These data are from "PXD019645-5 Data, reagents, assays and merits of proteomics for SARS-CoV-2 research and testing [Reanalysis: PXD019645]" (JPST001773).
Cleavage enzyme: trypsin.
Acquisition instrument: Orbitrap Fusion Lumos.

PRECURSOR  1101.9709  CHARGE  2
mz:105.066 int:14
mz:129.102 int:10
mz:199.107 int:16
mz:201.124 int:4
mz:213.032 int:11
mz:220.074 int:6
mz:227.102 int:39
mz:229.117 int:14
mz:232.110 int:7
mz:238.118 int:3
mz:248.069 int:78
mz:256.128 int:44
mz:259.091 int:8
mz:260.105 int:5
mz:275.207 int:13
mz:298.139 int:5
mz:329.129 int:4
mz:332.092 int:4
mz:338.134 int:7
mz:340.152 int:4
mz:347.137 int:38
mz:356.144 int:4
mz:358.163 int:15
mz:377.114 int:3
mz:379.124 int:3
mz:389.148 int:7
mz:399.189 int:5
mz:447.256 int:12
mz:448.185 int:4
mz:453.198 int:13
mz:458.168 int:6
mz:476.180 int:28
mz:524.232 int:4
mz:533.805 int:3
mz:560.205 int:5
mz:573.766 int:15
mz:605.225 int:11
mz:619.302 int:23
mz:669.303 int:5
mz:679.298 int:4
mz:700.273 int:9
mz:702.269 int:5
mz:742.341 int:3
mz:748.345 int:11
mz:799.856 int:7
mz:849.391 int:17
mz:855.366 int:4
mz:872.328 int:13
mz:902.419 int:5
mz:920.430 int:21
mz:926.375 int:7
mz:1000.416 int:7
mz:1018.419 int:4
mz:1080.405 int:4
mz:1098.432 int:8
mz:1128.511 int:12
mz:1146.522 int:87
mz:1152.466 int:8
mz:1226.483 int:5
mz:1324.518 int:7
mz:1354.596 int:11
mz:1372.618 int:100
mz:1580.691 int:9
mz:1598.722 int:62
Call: SC(cam)VEEPEPEPEATEGDGDKK - 99%
Modifications: carbamidomethylation on C2; Explained intensity: 80%; Backbone bonds with an ion: 13 of 19; Order not shown by the fragments: S1-C2, P8-E9, P10-E11, G15-D16, G17-D18
Fragment matches: 275.207 y2 +KK | 447.256 y4 +GD | 619.302 y6 +GD | 748.345 y7 +E | 849.391 y8 +T | 920.430 y9 +A | 1146.522 y11 +PE | 573.766 y11++ | 1372.618 y13 +PE | 1598.722 y15 +PE | 799.856 y15++ | 248.069 b2 +SC(cam) | 347.137 b3 +V | 476.180 b4 +E | 605.225 b5 +E | 702.269 b6 +P | 129.102 y1-H2O | 902.419 y9-H2O | 1128.511 y11-H2O | 1580.691 y15-H2O | 329.129 b3-H2O | 458.168 b4-H2O | 220.074 a2 | 448.185 a4 | 199.107 internal EP-CO | 201.124 internal VE-CO | 227.102 internal EP | 229.117 internal VE | 232.110 internal C(cam)V-CO | 259.091 internal EE | 260.105 internal C(cam)V | 298.139 internal PEA | 338.134 internal EEP-H2O | 340.152 internal VEE-H2O | 356.144 internal EEP | 358.163 internal VEE | 389.148 internal C(cam)VE | 399.189 internal PEAT | 453.198 internal EPEP | 524.232 internal PEPEA